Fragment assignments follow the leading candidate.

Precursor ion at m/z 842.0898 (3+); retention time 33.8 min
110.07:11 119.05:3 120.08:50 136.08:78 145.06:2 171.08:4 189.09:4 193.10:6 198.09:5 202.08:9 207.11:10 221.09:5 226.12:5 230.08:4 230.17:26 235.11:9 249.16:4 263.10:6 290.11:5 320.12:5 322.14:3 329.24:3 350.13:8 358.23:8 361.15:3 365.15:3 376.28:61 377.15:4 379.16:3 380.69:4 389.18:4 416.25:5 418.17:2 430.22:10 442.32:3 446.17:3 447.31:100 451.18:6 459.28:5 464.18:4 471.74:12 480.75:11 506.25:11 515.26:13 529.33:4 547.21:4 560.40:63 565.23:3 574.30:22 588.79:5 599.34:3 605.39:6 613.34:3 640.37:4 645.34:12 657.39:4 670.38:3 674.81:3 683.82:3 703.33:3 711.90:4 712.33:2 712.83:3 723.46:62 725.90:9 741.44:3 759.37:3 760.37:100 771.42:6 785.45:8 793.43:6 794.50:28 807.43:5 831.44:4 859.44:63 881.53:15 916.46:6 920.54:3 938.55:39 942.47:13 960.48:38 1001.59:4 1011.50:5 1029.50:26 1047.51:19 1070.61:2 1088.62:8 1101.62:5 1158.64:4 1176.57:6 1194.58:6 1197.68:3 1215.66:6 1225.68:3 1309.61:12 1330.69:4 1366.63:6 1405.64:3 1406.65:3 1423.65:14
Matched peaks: 120.08 is immonium F | 136.08 is immonium Y | 145.06 is internal GS | 171.08 is internal TS-H2O | 189.09 is internal TS | 193.10 is internal GY-CO | 207.11 is internal SF-CO | 221.09 is internal GY | 230.08 is internal DGG | 230.17 is tag ion | 235.11 is internal SF | 263.10 is internal FD | 320.12 is internal FDG | 322.14 is internal SAY | 350.13 is internal SFD | 358.23 is b1 | 365.15 is internal GYGS | 376.28 is y1 | 377.15 is internal FDGG | 379.16 is internal YGSA | 447.31 is y2 | 451.18 is internal TSFD | 459.28 is b2 | 560.40 is y3 | 574.30 is b3 | 645.34 is b4 | 723.46 is y4 | 760.37 is b5 | 794.50 is y5 | 831.44 is a6 | 859.44 is b6 | 881.53 is y6 | 920.54 is y7-H2O | 938.55 is y7 | 942.47 is b7-H2O | 960.48 is b7 | 1029.50 is b8-H2O | 1047.51 is b8 | 1101.62 is y8 | 1158.64 is y9 | 1176.57 is b9-H2O | 1194.58 is b9 | 1215.66 is y10 | 1309.61 is b10 | 1330.69 is y11 | 1366.63 is b11 | 1405.64 is b12-H2O | 1406.65 is b12-H2O iso1 | 1423.65 is b12
Proposed sequence: (+229.16)-QTDADVTSFDGGYGSAYLAK(+229.16)
Estimated confidence: 0.99
Modified residues: a TMT 6/10/11-plex tag on the N-terminus and a TMT 6/10/11-plex tag on K20
Elemental formula: C106[13C]8H172N24[15N]2O38
Error: -2.3 ppm
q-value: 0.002
Stretches of unproven order: none

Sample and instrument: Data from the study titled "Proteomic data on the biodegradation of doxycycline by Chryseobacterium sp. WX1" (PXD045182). The sample was taken from Chryseobacterium sp. P567. Sample conditions: strain: WX1; material: cells; time: 24 h; medium: doxycycline degradation medium. For digestion, trypsin was used. The peptide ions were fragmented by HCD; the mass spectrometer was Orbitrap Exploris 480.